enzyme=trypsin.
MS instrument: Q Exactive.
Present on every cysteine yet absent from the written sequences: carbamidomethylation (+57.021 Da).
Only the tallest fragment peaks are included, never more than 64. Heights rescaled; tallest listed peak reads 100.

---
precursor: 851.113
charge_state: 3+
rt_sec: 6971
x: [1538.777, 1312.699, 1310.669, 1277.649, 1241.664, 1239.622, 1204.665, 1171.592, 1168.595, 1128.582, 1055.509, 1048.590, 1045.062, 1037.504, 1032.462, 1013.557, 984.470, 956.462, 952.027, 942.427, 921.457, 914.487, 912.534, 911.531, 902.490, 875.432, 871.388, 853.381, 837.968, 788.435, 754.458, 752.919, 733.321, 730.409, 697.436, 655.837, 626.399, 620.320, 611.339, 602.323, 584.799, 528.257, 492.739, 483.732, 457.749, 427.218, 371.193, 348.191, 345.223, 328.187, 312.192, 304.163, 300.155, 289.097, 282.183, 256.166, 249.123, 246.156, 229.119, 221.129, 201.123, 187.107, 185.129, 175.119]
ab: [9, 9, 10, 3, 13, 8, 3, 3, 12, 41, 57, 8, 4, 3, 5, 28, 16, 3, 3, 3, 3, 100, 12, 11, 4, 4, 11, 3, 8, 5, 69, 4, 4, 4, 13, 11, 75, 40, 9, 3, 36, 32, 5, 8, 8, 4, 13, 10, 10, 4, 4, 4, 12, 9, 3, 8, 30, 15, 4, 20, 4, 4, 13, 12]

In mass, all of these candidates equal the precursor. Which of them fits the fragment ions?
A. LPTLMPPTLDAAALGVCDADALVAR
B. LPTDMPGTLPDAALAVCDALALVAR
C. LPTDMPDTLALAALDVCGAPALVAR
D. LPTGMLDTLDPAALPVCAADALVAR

C

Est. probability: 0.98
Marked peaks: {"y_1": 175.12, "int LA": 185.13, "int LD-28": 201.12, "int LD": 229.12, "y_2": 246.16, "int ALA": 256.17, "int PAL": 282.18, "int CGA": 289.10, "int ALD": 300.16, "b_3": 312.19, "int LDV": 328.19, "y_3": 345.22, "int AALD": 371.19, "b_4": 427.22, "y_9^2": 457.75, "int PDTLAL": 611.34, "y_6": 626.40, "y_7": 697.44, "y_8": 754.46, "b_8-18": 853.38, "b_8": 871.39, "y_9": 914.49, "b_9": 984.47, "y_10": 1013.56, "b_10-18": 1037.50, "b_10": 1055.51, "y_11": 1128.58, "b_11": 1168.60, "b_12": 1239.62, "y_12": 1241.66, "b_13": 1310.67, "y_13": 1312.70, "b_15": 1538.78}